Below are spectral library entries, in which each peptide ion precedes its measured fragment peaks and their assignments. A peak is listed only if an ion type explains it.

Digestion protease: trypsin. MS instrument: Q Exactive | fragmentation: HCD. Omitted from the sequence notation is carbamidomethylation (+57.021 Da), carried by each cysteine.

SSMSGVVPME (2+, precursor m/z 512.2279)
peak 102.055 18 = imm(E); peak 104.053 43 = imm(M); peak 130.050 29 = y1-18; peak 147.076 18 = a2; peak 148.061 39 = y1;
peak 169.133 7 = int. VP-28; peak 175.072 9 = b2; peak 197.129 8 = int. VP; peak 201.106 57 = int. PM-28; peak 229.101 65 = int. PM;
peak 244.130 15 = int. SGV; peak 279.101 40 = y2; peak 376.154 100 = y3; peak 475.221 21 = y4; peak 521.243 9 = a6;
peak 531.229 13 = b6-18; peak 549.234 15 = b6; peak 648.305 9 = b7
Estimated confidence: secure, 99%

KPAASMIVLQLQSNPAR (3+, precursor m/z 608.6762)
peak 101.071 17 = imm(Q); peak 141.102 6 = int. PA-28; peak 169.097 10 = int. PA; peak 175.119 20 = y1; peak 185.165 8 = int. IV-28;
peak 213.159 5 = int. IV; peak 240.134 10 = int. PAA; peak 242.150 28 = int. LQ; peak 326.182 13 = y3-17; peak 327.670 6 = y6-18(2+);
peak 343.209 27 = y3; peak 350.196 7 = b7(2+); peak 399.731 7 = b8(2+); peak 448.239 10 = y8-18(2+); peak 457.251 18 = y4;
peak 458.207 10 = int. PAASM; peak 544.283 81 = y5; peak 571.286 15 = int. PAASMI; peak 586.301 34 = b6; peak 654.332 9 = y6-18;
peak 655.314 17 = y6-17; peak 672.342 91 = y6; peak 699.386 78 = b7; peak 770.457 9 = a8; peak 785.426 88 = y7;
peak 798.454 100 = b8; peak 896.459 23 = y8-17; peak 911.534 29 = b9; peak 913.487 48 = y8; peak 1026.566 21 = y9;
peak 1039.598 30 = b10
Estimated confidence: secure, 99%

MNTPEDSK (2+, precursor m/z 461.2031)
peak 102.055 9 = imm(E); peak 104.053 100 = imm(M); peak 129.103 32 = y1-18; peak 130.086 19 = y1-17; peak 147.113 22 = y1;
peak 199.107 8 = int. TP; peak 216.098 10 = int. NT; peak 216.135 7 = y2-18; peak 218.095 6 = a2; peak 229.065 16 = b2-17;
peak 234.145 56 = y2; peak 246.091 39 = b2; peak 288.137 9 = y5(2+); peak 331.161 7 = y3-18; peak 342.129 25 = int. PED;
peak 347.140 10 = b3; peak 349.173 21 = y3; peak 386.681 9 = y7-18(2+); peak 478.217 10 = y4; peak 557.258 10 = y5-18;
peak 575.266 97 = y5; peak 658.303 6 = y6-18; peak 676.317 41 = y6; peak 772.343 15 = y7-18; peak 773.332 22 = y7-17;
peak 790.357 32 = y7
Estimated confidence: secure, 99%

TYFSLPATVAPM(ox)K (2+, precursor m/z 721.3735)
peak 120.081 19 = imm(F); peak 136.075 29 = imm(Y); peak 147.114 4 = y1; peak 235.107 6 = int. FS; peak 237.124 100 = a2;
peak 245.096 6 = int. PM(ox); peak 265.119 47 = b2; peak 327.203 14 = y3-64; peak 391.201 55 = y3; peak 398.240 10 = y4-64;
peak 412.188 5 = b3; peak 440.252 8 = int. PATVA; peak 462.241 22 = y4; peak 481.210 17 = b4-18; peak 561.316 4 = y5;
peak 662.357 8 = y6; peak 766.446 42 = y8-64; peak 830.442 66 = y8; peak 943.509 6 = y9; peak 966.558 12 = y10-64;
peak 1030.556 9 = y10
Estimated confidence: secure, 99%